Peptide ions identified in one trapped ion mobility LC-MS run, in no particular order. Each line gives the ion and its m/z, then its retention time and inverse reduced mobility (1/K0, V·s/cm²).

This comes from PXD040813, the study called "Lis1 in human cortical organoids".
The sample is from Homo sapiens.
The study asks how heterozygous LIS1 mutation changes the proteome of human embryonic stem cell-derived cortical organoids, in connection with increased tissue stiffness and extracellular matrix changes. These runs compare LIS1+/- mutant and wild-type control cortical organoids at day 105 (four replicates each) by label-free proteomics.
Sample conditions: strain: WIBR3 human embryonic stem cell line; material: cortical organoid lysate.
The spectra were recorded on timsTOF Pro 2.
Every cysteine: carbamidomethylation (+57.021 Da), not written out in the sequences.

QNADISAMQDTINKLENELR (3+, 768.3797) RT 77.6 min; 1/K0 = 0.873
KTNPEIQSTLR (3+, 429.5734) RT 13.8 min; 1/K0 = 0.672
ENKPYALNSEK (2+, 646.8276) RT 9.4 min; 1/K0 = 0.904
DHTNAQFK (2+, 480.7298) RT 3.5 min; 1/K0 = 0.791
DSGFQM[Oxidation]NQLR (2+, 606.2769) RT 21.4 min; 1/K0 = 0.863
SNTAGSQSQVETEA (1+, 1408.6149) RT 14.4 min; 1/K0 = 1.540
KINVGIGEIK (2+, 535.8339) RT 30.7 min; 1/K0 = 0.865
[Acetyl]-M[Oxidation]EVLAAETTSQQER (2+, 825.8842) RT 44.3 min; 1/K0 = 1.051
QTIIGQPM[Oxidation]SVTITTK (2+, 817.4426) RT 43.0 min; 1/K0 = 1.015
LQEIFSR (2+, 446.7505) RT 30.2 min; 1/K0 = 0.774
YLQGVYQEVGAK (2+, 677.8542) RT 37.7 min; 1/K0 = 0.923
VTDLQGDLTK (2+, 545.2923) RT 26.0 min; 1/K0 = 0.842
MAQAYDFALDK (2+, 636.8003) RT 45.6 min; 1/K0 = 0.906
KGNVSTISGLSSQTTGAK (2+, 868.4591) RT 21.6 min; 1/K0 = 1.024
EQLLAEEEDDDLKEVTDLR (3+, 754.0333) RT 60.6 min; 1/K0 = 0.960
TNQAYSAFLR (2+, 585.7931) RT 38.8 min; 1/K0 = 0.874
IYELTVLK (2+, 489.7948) RT 49.3 min; 1/K0 = 0.813
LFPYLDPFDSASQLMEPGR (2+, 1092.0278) RT 92.3 min; 1/K0 = 1.169
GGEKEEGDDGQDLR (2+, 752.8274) RT 6.9 min; 1/K0 = 0.978
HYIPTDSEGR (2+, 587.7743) RT 11.0 min; 1/K0 = 0.857
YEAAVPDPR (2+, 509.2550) RT 24.0 min; 1/K0 = 0.816
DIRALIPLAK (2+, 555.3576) RT 39.8 min; 1/K0 = 0.894
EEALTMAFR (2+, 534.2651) RT 45.1 min; 1/K0 = 0.820
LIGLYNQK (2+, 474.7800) RT 30.8 min; 1/K0 = 0.797
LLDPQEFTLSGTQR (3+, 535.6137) RT 57.1 min; 1/K0 = 0.809
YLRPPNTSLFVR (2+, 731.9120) RT 46.2 min; 1/K0 = 1.000
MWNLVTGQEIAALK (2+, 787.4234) RT 68.7 min; 1/K0 = 1.058
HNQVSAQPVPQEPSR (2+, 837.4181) RT 15.0 min; 1/K0 = 0.992
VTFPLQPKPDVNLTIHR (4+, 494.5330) RT 53.3 min; 1/K0 = 0.781
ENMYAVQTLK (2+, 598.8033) RT 33.8 min; 1/K0 = 0.882
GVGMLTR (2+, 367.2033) RT 16.8 min; 1/K0 = 0.696
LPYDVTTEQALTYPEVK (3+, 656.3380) RT 59.2 min; 1/K0 = 0.902
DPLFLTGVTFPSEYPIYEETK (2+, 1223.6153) RT 89.9 min; 1/K0 = 1.257
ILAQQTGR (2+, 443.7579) RT 8.2 min; 1/K0 = 0.734
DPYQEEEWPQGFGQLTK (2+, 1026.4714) RT 62.8 min; 1/K0 = 1.124
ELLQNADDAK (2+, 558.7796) RT 18.1 min; 1/K0 = 0.882
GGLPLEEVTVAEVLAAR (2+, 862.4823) RT 81.9 min; 1/K0 = 1.051
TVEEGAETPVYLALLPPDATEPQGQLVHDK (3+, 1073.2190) RT 71.8 min; 1/K0 = 1.061
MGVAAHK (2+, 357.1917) RT 0.4 min; 1/K0 = 0.691
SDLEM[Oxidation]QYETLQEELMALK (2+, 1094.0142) RT 86.5 min; 1/K0 = 1.151
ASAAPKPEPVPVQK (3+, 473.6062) RT 15.1 min; 1/K0 = 0.833
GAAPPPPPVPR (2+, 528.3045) RT 24.9 min; 1/K0 = 0.817